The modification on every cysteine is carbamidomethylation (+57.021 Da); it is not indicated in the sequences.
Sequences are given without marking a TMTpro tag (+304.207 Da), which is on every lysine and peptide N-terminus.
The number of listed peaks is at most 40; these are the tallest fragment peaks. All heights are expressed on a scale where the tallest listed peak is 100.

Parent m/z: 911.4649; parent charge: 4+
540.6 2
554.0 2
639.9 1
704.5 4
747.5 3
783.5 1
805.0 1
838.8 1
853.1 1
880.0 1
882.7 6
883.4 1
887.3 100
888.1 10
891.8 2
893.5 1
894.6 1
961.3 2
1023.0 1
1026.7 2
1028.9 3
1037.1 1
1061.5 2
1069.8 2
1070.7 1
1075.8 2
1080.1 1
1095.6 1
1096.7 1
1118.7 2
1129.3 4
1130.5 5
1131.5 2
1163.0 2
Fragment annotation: 887.3 is precursor-H3PO4(4+), 704.5 is b7(2+), 747.5 is y10(2+), 1028.9 is b19-H3PO4(3+), 1026.7 is b13-H3PO4(2+)
Putative peptide: LLKEGEEPTVYS[Phospho]DEEEPKDESAR
Match confidence: weak, 40%
Could also be: LLKEGEEPTVY[Phospho]SDEEEPKDESAR - very weak, 20%
The doubt is over which residue is modified.

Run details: Species: Homo sapiens. Cleavage enzyme: trypsin. Fragmentation | CID. MS2 resolution: low (0.5 m/z tolerance).